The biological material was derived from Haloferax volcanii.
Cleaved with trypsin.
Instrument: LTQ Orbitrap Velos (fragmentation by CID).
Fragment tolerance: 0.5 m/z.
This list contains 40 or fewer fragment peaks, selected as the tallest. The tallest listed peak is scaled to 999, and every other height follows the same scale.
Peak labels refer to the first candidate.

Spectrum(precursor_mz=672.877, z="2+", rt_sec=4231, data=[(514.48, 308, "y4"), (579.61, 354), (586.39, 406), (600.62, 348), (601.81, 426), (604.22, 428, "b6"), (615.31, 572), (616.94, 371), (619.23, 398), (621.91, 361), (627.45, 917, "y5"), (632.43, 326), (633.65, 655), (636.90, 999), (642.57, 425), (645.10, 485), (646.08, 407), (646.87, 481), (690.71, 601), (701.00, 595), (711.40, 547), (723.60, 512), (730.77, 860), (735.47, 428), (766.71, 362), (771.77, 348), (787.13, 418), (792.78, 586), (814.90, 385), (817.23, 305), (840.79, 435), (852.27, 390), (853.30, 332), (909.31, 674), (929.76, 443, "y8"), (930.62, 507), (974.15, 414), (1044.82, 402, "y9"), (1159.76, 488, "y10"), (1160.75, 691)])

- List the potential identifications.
  GKDDTSNILILR (99%)